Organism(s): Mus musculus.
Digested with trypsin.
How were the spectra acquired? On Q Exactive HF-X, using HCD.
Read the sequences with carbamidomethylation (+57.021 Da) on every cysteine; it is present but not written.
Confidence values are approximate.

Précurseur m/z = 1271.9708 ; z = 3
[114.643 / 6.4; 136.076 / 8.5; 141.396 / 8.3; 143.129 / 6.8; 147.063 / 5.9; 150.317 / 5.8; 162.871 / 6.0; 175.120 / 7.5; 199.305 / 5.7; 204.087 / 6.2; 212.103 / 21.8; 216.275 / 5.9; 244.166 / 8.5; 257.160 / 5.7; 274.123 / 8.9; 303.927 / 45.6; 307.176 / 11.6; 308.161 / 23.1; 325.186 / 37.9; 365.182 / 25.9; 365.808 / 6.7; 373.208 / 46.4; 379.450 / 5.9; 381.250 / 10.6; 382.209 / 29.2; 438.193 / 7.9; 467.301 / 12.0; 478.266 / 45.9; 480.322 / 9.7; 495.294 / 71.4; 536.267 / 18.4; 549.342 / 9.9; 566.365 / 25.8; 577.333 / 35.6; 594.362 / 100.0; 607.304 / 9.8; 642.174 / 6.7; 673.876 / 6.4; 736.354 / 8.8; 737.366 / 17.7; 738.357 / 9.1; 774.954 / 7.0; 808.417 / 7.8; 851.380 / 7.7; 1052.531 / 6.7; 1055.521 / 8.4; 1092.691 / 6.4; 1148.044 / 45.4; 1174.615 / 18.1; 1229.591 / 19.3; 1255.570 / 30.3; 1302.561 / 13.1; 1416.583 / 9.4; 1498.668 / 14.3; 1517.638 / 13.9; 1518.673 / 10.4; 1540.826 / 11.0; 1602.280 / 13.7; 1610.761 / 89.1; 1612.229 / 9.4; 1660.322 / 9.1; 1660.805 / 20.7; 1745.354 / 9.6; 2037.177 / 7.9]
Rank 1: NPLGLVPVLENSQGHLVTESVITCEYLDEAYPEK (high)
Chemical formula: C169H265N41O57S
Calculated mass: 3812.8819 Da
Matched intensity: 61%
Backbone bonds with an ion: 12 of 33
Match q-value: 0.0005
Source protein: Glutathione S-transferase omega-1 (Gsto1, O09131)
Species: Mus musculus
Observed mass: 3812.891 Da
Stretches of unproven order: N1-P2, P7-I22, C24-L27, P32-K34
Fragment ions: 594.362 is b6+ | 1610.761 is y28++ | 495.294 is b5+ | 373.208 is y3+ | 478.266 is b5-NH3+ | 325.186 is b3+ | 577.333 is b6-NH3+ | 382.209 is b4+ | 365.182 is b4-NH3+ | 566.365 is a6+ | 308.161 is b3-NH3+ | 212.103 is b2+ | 536.267 is y4+ | 1517.638 is y12+ | 1602.280 is y28-NH3++ | 467.301 is a5+ | 307.176 is b3-H2O+ | 381.250 is int PLGL | 607.304 is y5+ | 1745.354 is y31++ | 1416.583 is y11+ | 1660.322 is y29++ | 736.354 is y6+ | 136.076 is imm(Y) | 851.380 is y7+